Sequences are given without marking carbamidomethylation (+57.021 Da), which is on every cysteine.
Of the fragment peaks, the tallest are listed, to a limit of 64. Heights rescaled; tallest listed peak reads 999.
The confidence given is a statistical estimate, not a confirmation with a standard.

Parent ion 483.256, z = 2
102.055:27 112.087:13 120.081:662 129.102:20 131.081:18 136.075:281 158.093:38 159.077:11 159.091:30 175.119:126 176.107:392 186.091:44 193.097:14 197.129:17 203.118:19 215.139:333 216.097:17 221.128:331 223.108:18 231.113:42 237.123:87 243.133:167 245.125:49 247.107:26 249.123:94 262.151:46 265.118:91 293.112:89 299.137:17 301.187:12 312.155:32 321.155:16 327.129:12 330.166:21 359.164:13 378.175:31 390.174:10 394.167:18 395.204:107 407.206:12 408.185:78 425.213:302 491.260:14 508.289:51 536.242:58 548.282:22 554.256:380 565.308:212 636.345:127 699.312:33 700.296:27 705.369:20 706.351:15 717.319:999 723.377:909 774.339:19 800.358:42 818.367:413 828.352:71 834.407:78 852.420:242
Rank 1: LESAGLGYR
Chance of being right: 99%
Also possible: none in contention
PTMs: none | Theoretical neutral mass: 964.4978 Da | Matched intensity: 39% | Cleavages seen: 7 of 8 | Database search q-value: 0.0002 | Neutral mass: 964.497 Da
Identified fragments: imm. E at 102.055, imm. R-17 at 112.087, imm. Y at 136.075, y1-17 at 158.093, y1 at 175.119, a2 at 215.139, int(SAG) at 216.097, b2 at 243.133, b3-18 at 312.155, y2-17 at 321.155, b3 at 330.166, y3-17 at 378.175, y3 at 395.204, y4-17 at 491.260, y4 at 508.289, y5-17 at 548.282, y5 at 565.308, y6 at 636.345, y7-18 at 705.369, y7-17 at 706.351, y7 at 723.377, y8-18 at 834.407, y8 at 852.420

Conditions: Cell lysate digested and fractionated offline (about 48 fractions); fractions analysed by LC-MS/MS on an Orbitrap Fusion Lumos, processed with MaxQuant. Protein cleavage by trypsin. Spectra from Orbitrap Fusion Lumos.